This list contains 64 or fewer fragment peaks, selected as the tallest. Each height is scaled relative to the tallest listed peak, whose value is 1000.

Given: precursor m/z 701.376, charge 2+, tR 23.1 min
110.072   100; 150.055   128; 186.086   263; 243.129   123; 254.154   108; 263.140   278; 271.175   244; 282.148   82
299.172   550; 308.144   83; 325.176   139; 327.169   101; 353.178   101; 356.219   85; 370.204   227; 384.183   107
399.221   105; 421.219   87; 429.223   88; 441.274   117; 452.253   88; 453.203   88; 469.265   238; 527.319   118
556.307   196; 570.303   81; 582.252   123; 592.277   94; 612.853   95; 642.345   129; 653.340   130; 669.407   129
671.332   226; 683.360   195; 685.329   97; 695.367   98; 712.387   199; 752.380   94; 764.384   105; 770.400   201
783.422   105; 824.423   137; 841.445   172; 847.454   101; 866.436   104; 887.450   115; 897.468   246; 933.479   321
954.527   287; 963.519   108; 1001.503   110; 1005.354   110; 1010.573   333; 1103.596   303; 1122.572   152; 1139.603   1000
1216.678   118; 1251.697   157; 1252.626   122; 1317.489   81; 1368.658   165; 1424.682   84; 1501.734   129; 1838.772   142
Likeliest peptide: ANIAVDKANLEIM, probability 99%
Calculated monoisotopic mass: 1400.7334 Da | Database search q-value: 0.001 | Protein match: HLA class II histocompatibility antigen, DR alpha chain (HLA-DRA, P01903) | Position in protein: 86-98 | Precursor neutral mass: 1400.737 Da | Order taken from the database: A1-N2, D6-K7
Peak annotations: 1139.603 b11, 299.172 b3, 1010.573 b10, 933.479 y8, 1103.596 y10, 263.140 y2, 186.086 b2, 897.468 b9, 271.175 a3, 469.265 b5, 370.204 b4, 712.387 b7, 1122.572 b11-NH3, 150.055 y1, 1216.678 y11, 399.221 int IAVD, 783.422 b8, 353.178 b4-NH3, 695.367 b7-NH3, 452.253 b5-NH3, 356.219 int LEI, 282.148 b3-NH3, 570.303 b11 2+

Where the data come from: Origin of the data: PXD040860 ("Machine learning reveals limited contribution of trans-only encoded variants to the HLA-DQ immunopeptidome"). Species of origin: Homo sapiens. Sample conditions: run type: fraction series; strain: IHW09023; material: HLA-homozygous B lymphoblastoid cells; medium: RPMI with 15% fetal bovine serum and sodium pyruvate; extract: HLA-DQ-bound peptides (SPVL3 antibody affinity eluate); fraction: RP-HPLC fraction 21. No protease was added before measurement. Analysis was carried out on TripleTOF 5600.